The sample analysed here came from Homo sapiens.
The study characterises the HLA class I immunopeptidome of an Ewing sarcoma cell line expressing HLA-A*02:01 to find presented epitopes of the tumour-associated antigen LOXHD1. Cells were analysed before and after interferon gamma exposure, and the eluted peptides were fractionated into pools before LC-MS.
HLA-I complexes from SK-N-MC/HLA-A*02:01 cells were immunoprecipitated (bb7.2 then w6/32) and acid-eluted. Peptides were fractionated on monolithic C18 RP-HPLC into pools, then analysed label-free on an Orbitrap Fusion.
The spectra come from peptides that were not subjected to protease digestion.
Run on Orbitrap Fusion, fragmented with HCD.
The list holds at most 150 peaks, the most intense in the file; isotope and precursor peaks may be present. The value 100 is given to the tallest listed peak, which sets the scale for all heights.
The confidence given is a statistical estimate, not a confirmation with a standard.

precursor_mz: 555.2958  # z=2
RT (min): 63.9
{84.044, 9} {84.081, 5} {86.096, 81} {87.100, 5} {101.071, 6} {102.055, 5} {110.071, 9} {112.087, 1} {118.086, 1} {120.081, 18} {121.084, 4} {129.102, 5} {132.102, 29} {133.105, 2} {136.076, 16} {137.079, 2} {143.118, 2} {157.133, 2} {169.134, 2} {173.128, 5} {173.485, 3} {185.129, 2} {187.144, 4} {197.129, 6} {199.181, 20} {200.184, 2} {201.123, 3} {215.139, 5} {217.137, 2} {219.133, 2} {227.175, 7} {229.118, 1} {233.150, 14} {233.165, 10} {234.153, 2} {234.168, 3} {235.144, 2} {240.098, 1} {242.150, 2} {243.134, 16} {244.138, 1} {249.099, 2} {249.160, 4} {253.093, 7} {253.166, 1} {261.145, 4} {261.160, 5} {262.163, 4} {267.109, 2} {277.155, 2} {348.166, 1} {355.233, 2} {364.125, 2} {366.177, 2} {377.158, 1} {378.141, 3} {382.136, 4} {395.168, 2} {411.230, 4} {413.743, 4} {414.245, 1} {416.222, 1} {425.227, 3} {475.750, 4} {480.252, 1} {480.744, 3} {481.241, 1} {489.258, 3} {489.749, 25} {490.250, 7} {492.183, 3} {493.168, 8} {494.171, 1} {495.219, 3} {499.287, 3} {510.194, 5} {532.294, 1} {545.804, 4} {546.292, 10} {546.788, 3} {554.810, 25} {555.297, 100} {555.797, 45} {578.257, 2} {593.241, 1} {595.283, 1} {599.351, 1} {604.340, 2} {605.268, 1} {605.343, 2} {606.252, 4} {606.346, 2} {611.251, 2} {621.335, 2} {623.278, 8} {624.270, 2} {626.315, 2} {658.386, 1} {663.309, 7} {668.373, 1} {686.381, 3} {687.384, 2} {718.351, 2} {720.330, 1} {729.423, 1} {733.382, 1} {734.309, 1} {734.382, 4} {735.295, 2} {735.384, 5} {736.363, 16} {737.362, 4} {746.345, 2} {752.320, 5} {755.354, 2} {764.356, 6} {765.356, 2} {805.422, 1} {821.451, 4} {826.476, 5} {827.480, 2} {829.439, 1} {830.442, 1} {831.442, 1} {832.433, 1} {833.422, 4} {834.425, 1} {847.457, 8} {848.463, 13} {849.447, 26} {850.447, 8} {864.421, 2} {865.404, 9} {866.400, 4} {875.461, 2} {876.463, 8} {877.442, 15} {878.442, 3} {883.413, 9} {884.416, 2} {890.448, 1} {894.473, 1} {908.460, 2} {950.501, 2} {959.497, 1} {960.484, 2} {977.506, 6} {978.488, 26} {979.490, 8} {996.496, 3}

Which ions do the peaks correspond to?
132.102 y(1) +L; 261.145 y(2) +E; 489.258 y(4) +DI; 626.315 y(5) +H; 755.354 y(6) +E; 883.413 y(7) +Q; 996.496 y(8) +L; 227.175 b(2) +LL; 355.233 b(3) +Q; 621.335 b(5) +EH; 736.363 b(6) +D; 849.447 b(7) +I; 425.227 b(7)²⁺; 978.488 b(8) +E; 489.749 b(8)²⁺; 243.134 y(2)-H2O; 865.404 y(7)-H2O; 718.351 b(6)-H2O; 831.442 b(7)-H2O; 416.222 b(7)-H2O²⁺; 960.484 b(8)-H2O; 480.744 b(8)-H2O²⁺; 199.181 a(2); 821.451 a(7); 546.292 precursor-H2O²⁺; 555.297 precursor²⁺; 201.123 internal DI-CO; 229.118 internal DI; 242.150 internal LQ; 249.099 internal EH-H2O; 253.093 internal HD; 267.109 internal EH; 364.125 internal EHD-H2O; 366.177 internal HDI; 377.158 internal QEH-H2O; 382.136 internal EHD; 395.168 internal QEH; 495.219 internal EHDI; 510.194 internal QEHD; 84.044 immonium E-H2O; 86.096 immonium L/I; 101.071 immonium Q; 102.055 immonium E; 110.071 immonium H; 87.100 immonium L/I isotope; 133.105 y(1) isotope; 200.184 a(2) isotope; 244.138 y(2)-H2O isotope; 481.241 b(8)-H2O²⁺ isotope; 490.250 b(8)²⁺ isotope; 555.797 precursor²⁺ isotope; 737.362 b(6) isotope; 850.447 b(7) isotope; 866.400 y(7)-H2O isotope; 884.416 y(7) isotope; 979.490 b(8) isotope

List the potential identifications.
  LLQEHDIEL [99%]